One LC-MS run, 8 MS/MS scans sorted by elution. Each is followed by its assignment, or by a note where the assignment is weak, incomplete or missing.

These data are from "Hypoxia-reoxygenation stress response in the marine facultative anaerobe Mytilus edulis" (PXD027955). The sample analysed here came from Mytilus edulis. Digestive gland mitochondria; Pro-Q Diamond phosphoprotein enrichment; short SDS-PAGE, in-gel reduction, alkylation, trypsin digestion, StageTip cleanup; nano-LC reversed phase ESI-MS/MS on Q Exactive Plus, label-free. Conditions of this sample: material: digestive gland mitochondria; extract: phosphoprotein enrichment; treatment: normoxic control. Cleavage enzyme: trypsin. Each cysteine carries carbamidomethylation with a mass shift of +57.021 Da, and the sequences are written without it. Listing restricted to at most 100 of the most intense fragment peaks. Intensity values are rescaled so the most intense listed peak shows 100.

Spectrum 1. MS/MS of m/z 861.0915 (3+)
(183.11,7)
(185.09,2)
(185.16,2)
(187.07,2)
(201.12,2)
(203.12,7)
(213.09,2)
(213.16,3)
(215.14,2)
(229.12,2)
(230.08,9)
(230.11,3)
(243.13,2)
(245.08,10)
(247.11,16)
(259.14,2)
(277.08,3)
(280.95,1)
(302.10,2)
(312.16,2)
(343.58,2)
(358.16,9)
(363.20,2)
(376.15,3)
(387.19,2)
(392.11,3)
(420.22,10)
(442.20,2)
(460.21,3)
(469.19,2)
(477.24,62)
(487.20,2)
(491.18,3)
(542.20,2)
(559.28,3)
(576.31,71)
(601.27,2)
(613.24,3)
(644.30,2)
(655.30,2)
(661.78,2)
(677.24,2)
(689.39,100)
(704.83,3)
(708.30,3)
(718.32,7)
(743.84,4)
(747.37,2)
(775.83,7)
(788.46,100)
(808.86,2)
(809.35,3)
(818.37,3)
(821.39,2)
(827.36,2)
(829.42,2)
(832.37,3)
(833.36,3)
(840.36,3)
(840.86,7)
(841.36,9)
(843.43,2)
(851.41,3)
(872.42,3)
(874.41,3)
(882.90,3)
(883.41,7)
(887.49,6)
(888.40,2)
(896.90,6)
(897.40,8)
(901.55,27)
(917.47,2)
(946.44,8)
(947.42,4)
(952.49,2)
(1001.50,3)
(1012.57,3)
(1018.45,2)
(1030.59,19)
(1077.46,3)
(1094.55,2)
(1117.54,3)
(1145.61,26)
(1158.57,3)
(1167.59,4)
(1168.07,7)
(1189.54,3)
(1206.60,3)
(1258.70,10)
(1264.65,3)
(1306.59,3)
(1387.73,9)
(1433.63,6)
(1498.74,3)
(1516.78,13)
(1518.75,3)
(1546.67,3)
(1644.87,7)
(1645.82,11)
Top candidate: VM[+15.9949]EDADMKKEEIDEIVLVGGSTR isolated at M+1 (prob. 0.99)
Fragment annotation: 183.11 -> b2-CH4SO; 185.16 -> internal IV-CO; 187.07 -> internal DA; 201.12 -> internal ID-CO; 213.16 -> internal IV; 215.14 -> internal EI-CO; 229.12 -> internal ID; 243.13 -> internal EI; 245.08 -> internal ED; 247.11 -> b2; 259.14 -> y2-NH3; 277.08 -> internal M[+15.9949]E; 302.10 -> internal DAD; 312.16 -> b3-CH4SO; 358.16 -> internal EID; 363.20 -> y3; 376.15 -> b3; 387.19 -> internal KEE; 392.11 -> internal M[+15.9949]ED; 420.22 -> y4; 460.21 -> y5-NH3; 477.24 -> y5; 487.20 -> internal EEID; 491.18 -> b4; 559.28 -> y6-NH3; 576.31 -> y6; 613.24 -> b6-CH4SO; 661.78 -> b11++; 677.24 -> b6; 689.39 -> y7; 718.32 -> b12++; 775.83 -> b13++; 788.46 -> y8; 840.36 -> b14++; 840.86 -> b14++ iso1; 841.36 -> b14++ iso2; 896.90 -> b15++; 897.40 -> b15++ iso1; 901.55 -> y9; 946.44 -> b16++; 1001.50 -> y18-NH3++; 1012.57 -> y10-H2O; 1030.59 -> y10; 1094.55 -> y20-NH3++; 1145.61 -> y11; 1158.57 -> y21-H2O++; 1167.59 -> y21++; 1258.70 -> y12; 1387.73 -> y13; 1516.78 -> y14; 1644.87 -> y15

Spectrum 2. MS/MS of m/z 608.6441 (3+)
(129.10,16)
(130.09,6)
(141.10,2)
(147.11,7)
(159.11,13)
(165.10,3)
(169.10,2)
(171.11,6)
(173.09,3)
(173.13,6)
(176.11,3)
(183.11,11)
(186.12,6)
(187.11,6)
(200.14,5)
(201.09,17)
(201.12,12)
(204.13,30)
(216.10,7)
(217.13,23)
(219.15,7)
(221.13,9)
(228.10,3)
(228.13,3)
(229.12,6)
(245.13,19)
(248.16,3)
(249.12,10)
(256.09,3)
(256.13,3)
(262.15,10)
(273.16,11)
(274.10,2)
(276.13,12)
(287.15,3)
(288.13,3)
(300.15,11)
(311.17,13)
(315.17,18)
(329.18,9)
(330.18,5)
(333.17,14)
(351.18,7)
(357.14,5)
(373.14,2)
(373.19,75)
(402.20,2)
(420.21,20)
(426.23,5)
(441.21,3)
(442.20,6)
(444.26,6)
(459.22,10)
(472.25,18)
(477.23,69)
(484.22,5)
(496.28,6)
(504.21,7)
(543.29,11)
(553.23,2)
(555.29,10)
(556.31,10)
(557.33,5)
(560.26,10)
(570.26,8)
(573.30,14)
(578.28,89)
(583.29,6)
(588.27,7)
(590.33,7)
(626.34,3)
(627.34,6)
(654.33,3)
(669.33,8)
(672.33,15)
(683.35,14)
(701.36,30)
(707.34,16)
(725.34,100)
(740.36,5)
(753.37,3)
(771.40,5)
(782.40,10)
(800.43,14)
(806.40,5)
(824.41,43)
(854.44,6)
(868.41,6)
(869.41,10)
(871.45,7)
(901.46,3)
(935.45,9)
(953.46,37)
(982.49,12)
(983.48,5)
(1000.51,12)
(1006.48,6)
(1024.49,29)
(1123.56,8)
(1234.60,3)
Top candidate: LSQPFQVAEVFTGSEGK (prob. 0.99)
Fragment annotation: 129.10 -> y1-H2O; 130.09 -> y1-NH3; 147.11 -> y1; 171.11 -> internal VA; 173.09 -> internal AE-CO; 173.13 -> a2; 183.11 -> b2-H2O; 186.12 -> y2-H2O; 187.11 -> y2-NH3; 200.14 -> internal QV-CO; 201.09 -> internal AE; 201.12 -> b2; 204.13 -> y2; 216.10 -> internal SQ; 217.13 -> internal PF-CO; 221.13 -> internal FT-CO; 228.13 -> internal QV; 229.12 -> internal EV; 245.13 -> internal PF; 249.12 -> internal FT; 256.09 -> internal GSE-H2O; 274.10 -> internal GSE; 276.13 -> internal FQ; 300.15 -> internal VAE; 311.17 -> b3-H2O; 315.17 -> y3-H2O; 329.18 -> b3; 333.17 -> y3; 373.19 -> internal QPF; 402.20 -> y4-H2O; 420.21 -> y4; 426.23 -> b4; 459.22 -> y5-H2O; 472.25 -> internal PFQV; 477.23 -> y5; 543.29 -> internal PFQVA; 555.29 -> b5-H2O; 560.26 -> y6-H2O; 573.30 -> b5; 578.28 -> y6; 672.33 -> internal PFQVAE; 683.35 -> b6-H2O; 701.36 -> b6; 707.34 -> y7-H2O; 725.34 -> y7; 800.43 -> b7; 806.40 -> y8-H2O; 824.41 -> y8; 854.44 -> b8-NH3; 935.45 -> y9-H2O; 953.46 -> y9; 982.49 -> b9-H2O; 983.48 -> b9-NH3; 1000.51 -> b9; 1006.48 -> y10-H2O; 1024.49 -> y10; 1123.56 -> y11; 1234.60 -> y12-NH3

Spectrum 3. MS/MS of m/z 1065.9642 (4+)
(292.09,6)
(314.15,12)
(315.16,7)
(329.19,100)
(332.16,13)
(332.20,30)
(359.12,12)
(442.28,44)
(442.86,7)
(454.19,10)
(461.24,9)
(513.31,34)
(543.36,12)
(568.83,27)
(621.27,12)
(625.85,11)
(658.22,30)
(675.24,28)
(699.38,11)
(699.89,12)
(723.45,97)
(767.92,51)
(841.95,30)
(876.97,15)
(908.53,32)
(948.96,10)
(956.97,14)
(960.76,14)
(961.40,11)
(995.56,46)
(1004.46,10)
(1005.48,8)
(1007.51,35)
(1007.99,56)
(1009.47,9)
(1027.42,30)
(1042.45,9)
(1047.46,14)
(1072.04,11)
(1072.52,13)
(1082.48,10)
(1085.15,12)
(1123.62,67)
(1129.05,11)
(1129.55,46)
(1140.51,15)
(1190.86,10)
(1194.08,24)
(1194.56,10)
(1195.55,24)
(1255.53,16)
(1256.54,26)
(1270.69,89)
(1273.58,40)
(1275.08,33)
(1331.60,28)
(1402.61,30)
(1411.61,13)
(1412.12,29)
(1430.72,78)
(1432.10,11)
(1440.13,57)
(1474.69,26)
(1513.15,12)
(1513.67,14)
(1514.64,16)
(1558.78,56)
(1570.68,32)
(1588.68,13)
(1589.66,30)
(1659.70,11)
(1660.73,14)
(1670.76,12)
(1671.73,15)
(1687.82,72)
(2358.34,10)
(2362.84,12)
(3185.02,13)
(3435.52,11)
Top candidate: GAGMDNEPFSINFGCDCEN[+0.9840]ETCAFHFNPRPNEGVVIR isolated at M+2 (prob. 0.75) or GAGMDNEPFSINFGCDCENETCAFHFNPRPNEGVVIR isolated at M+3 (prob. 0.10) or something unlisted (prob. 0.15)
A deamidated peptide is hard to tell from a heavier isotope of the unmodified one.
Fragment annotation (first sequence): 314.15 -> internal PFS-H2O; 332.16 -> internal PFS; 543.36 -> y5; 568.83 -> y10++; 625.85 -> y11++; 658.22 -> b7-NH3; 675.24 -> b7; 699.38 -> y12++; 699.89 -> y12++ iso1; 767.92 -> y13++; 876.97 -> y15++; 956.97 -> y16++; 1007.51 -> y17++; 1047.46 -> y26+++; 1072.04 -> y18++; 1085.15 -> y27+++; 1129.55 -> y19++; 1194.08 -> y20++; 1195.55 -> y30+++; 1331.60 -> y22++; 1402.61 -> y23-H2O++; 1411.61 -> y23++; 1412.12 -> y23++ iso1; 1440.13 -> y24++; 1513.67 -> y25++; 1570.68 -> y26++; 1670.76 -> y28++

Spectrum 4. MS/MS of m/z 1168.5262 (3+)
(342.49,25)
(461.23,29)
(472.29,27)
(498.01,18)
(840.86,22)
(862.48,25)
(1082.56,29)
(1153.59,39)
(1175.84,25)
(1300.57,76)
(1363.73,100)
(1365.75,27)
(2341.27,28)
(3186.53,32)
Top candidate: LFEYM[+15.9949]YSTAPSPSCADSGSAPLAGYGYGLPLSR isolated at M+2 (prob. 0.60) or something unlisted (prob. 0.40)
Fragment annotation: 472.29 -> y4; 862.48 -> y8; 1082.56 -> y10; 1153.59 -> y11; 1363.73 -> y13

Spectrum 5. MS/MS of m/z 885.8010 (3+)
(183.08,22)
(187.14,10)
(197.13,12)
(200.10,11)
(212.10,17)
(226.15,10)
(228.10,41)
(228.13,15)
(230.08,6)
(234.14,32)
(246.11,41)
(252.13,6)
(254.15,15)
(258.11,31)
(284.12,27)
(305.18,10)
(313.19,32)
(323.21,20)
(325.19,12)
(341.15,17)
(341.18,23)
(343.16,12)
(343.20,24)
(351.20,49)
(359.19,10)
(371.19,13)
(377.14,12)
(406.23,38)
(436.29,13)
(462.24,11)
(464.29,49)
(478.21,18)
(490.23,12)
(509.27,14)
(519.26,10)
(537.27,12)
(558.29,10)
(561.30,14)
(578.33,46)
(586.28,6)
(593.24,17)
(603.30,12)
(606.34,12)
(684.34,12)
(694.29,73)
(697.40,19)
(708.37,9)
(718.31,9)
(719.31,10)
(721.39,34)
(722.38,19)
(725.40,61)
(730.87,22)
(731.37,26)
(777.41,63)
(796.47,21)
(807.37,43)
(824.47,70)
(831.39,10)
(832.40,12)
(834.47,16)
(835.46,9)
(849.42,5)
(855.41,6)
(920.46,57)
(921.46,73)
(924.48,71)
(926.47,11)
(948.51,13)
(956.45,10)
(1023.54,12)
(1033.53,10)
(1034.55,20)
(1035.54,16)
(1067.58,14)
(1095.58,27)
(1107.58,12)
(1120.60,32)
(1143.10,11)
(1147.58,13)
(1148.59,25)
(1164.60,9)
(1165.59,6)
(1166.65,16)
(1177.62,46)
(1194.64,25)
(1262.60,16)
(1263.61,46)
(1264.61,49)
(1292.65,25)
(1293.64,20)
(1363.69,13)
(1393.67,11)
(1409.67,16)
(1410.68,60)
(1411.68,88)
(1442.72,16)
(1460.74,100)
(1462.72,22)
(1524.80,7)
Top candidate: EAGLPPGVINFVPADGPVFGNTVTASK isolated at M+1 (prob. 0.99)
Fragment annotation: 183.08 -> b2-H2O; 234.14 -> y2; 252.13 -> internal PPG; 254.15 -> internal PGV; 258.11 -> b3; 284.12 -> internal PAD; 305.18 -> y3; 341.15 -> internal PADG; 343.20 -> a4; 351.20 -> internal PPGV; 359.19 -> internal VTAS; 371.19 -> b4; 406.23 -> y4; 464.29 -> internal PPGVI; 537.27 -> internal PADGPV; 578.33 -> internal PPGVIN; 606.34 -> y6; 721.39 -> b8; 730.87 -> y15++; 731.37 -> y15++ iso1; 777.41 -> y8; 834.47 -> b9; 924.48 -> y9; 948.51 -> b10; 1023.54 -> y10; 1067.58 -> a11; 1095.58 -> b11; 1120.60 -> y11; 1166.65 -> a12; 1177.62 -> y12; 1194.64 -> b12; 1292.65 -> y13; 1363.69 -> y14; 1442.72 -> y15-H2O; 1460.74 -> y15

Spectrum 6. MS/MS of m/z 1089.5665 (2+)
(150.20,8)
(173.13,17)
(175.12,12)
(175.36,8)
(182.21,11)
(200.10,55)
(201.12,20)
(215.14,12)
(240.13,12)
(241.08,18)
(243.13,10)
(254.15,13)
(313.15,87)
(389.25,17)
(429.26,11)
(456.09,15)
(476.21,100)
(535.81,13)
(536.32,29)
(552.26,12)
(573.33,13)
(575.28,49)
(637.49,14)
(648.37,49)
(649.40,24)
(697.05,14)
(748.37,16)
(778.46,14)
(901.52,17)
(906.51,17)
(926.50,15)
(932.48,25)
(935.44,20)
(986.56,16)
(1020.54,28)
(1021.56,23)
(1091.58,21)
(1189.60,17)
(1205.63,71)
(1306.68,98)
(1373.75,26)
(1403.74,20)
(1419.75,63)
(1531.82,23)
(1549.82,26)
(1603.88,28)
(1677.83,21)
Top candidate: VASLEEELTNANQELFTLR isolated at M+1 (prob. 0.99)
Fragment annotation: 175.12 -> y1; 240.13 -> b3-H2O; 389.25 -> y3; 536.32 -> y4; 649.40 -> y5; 778.46 -> y6; 906.51 -> y7; 1020.54 -> y8; 1091.58 -> y9; 1205.63 -> y10; 1306.68 -> y11; 1419.75 -> y12; 1677.83 -> y14

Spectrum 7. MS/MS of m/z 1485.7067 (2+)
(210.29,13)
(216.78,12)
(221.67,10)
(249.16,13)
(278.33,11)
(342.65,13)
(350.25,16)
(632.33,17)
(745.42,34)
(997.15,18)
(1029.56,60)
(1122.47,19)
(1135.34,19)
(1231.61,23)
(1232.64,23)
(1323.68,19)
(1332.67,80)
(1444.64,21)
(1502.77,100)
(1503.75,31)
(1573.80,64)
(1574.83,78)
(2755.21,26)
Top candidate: IYNLNDDMACSVAGITSDANVLTNELR isolated at M+1 (prob. 0.85) or something unlisted (prob. 0.15)
Fragment annotation: 249.16 -> a2; 632.33 -> y5; 745.42 -> y6; 1029.56 -> y9; 1231.61 -> y11; 1332.67 -> y12; 1502.77 -> y14; 1573.80 -> y15

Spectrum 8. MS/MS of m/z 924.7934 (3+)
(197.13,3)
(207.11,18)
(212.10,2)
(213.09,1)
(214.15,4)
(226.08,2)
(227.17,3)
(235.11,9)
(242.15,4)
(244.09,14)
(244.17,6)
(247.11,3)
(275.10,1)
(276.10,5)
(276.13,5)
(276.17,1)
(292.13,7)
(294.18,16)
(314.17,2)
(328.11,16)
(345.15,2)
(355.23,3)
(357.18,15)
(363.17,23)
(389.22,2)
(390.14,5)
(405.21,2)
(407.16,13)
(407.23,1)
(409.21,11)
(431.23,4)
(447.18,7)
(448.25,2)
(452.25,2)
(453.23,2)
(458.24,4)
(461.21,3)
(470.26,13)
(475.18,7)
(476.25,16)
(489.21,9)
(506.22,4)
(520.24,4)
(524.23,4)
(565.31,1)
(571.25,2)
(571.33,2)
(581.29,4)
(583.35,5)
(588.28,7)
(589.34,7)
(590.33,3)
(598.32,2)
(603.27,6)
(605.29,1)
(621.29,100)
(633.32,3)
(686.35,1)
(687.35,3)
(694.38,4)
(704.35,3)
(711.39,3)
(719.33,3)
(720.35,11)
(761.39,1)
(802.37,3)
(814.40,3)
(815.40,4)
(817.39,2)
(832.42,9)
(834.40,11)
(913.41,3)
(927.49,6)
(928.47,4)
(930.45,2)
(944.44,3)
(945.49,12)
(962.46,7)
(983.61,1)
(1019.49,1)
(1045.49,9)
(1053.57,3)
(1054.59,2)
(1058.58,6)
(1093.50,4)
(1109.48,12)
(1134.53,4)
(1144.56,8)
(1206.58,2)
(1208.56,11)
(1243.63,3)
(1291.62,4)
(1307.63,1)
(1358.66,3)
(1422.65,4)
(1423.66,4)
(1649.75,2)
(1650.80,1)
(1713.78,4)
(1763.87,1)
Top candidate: SFQLLDQIIYQDVVM[+15.9949]QNVPDDFK isolated at M+1 (prob. 0.99)
Fragment annotation: 197.13 -> internal VP; 207.11 -> a2; 213.09 -> internal PD; 214.15 -> internal QL-CO; 227.17 -> internal LL; 235.11 -> b2; 242.15 -> internal QL; 244.09 -> internal DQ; 247.11 -> internal VM[+15.9949]; 276.10 -> internal M[+15.9949]Q; 276.13 -> internal FQ; 276.17 -> y2-H2O; 292.13 -> internal YQ; 294.18 -> y2; 314.17 -> internal DVV; 328.11 -> internal PDD; 345.15 -> b3-H2O; 355.23 -> internal QLL; 357.18 -> internal LDQ; 363.17 -> b3; 389.22 -> internal FQL; 390.14 -> internal M[+15.9949]QN; 405.21 -> internal IYQ; 407.16 -> internal YQD; 409.21 -> y3; 448.25 -> a4; 458.24 -> b4-H2O; 470.26 -> internal QLLD; 475.18 -> internal PDDF; 476.25 -> b4; 489.21 -> internal VM[+15.9949]QN; 506.22 -> y4-H2O; 520.24 -> internal IYQD; 524.23 -> y4; 571.33 -> b5-H2O; 589.34 -> b5; 603.27 -> y5-H2O; 621.29 -> y5; 686.35 -> b6-H2O; 687.35 -> b6-NH3; 704.35 -> b6; 720.35 -> y6; 814.40 -> b7-H2O; 815.40 -> b7-NH3; 817.39 -> y7-NH3; 832.42 -> b7; 834.40 -> y7; 927.49 -> b8-H2O; 928.47 -> b8-NH3; 944.44 -> y8-H2O; 945.49 -> b8; 962.46 -> y8; 1045.49 -> y9-CH4SO; 1058.58 -> b9; 1109.48 -> y9; 1144.56 -> y10-CH4SO; 1208.56 -> y10; 1243.63 -> y11-CH4SO; 1307.63 -> y11; 1422.65 -> y12; 1423.66 -> y12 iso1; 1713.78 -> y14